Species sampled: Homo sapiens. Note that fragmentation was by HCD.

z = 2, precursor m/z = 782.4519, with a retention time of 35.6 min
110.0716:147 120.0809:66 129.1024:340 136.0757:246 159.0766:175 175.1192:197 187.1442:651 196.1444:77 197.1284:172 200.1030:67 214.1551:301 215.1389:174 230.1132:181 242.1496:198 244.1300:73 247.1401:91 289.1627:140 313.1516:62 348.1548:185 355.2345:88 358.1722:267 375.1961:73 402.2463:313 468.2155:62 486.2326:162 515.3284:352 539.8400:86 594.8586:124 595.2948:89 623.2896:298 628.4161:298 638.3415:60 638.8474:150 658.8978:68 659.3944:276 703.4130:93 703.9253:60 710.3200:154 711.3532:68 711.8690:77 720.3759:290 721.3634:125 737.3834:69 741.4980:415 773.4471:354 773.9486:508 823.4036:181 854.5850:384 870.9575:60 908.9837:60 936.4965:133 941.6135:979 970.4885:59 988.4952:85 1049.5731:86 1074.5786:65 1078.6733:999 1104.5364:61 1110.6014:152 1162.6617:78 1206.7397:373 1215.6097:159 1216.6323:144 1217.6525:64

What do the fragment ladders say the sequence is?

A precursor at m/z 782.4519 with charge 2+ means a neutral mass of 1562.889 Da.

y series, reading in from the C-terminus, initial value water plus a proton (19.018):
y1 175.1192: +156.1014 = R
y2 289.1627: +114.0435 = N
y3 402.2463: +113.0836 = L/I
y4 515.3284: +113.0821 = L/I
y5 628.4161: +113.0877 = L/I
y6 741.4980: +113.0819 = L/I
y7 854.5850: +113.0870 = L/I
y8 941.6135: +87.0285 = S
y9 1078.6733: +137.0598 = H
y10 1206.7397: +128.0664 = Q
Subtract the last y ion from the whole peptide (MH+): 357.16 = a gap that this step does not resolve

In the b series, reading runs from the N-terminus and begins at a proton (1.007):
b2 159.0766: +158.0693 = a gap consistent with A + S, or G + T
b3 230.1132: +71.0366 = A
b4 358.1722: +128.0590 = Q
b5 486.2326: +128.0604 = Q
b6 623.2896: +137.0570 = H
b7 710.3200: +87.0304 = S
b8 823.4036: +113.0836 = L/I
b9 936.4965: +113.0929 = L/I
b10 1049.5731: +113.0766 = L/I
b11 1162.6617: +113.0886 = L/I
Remaining mass between the last b ion and MH+ - H2O: 383.22 = a gap that this step does not resolve

These singly charged ions give only part of the sequence: [158.0693]AQQHSLLLLLNR. Read L as L or I.

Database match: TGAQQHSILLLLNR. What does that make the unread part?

The gap of 158.0693 is TG, calculated 158.069.
Total: 1562.889 Da calculated, 1562.889 Da from the precursor.

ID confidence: firm, 99%
Fragment annotation: immonium H (110.0716) | b2 (159.0766) | y1 (175.1192) | int AQ (200.1030) | b3 (230.1132) | y2 (289.1627) | b4 (358.1722) | y3 (402.2463) | b5-H2O (468.2155) | b5 (486.2326) | y4 (515.3284) | y9++ (539.8400) | y10-H2O++ (594.8586) | a6 (595.2948) | b6 (623.2896) | y5 (628.4161) | y11-H2O++ (658.8978) | y11-NH3++ (659.3944) | y12++ (703.4130) | b7 (710.3200) | y6 (741.4980) | precursor-H2O++ (773.4471) | precursor-NH3++ (773.9486) | b8 (823.4036) | y7 (854.5850) | b9 (936.4965) | y8 (941.6135) | b10 (1049.5731) | y9 (1078.6733) | b11 (1162.6617) | y10 (1206.7397)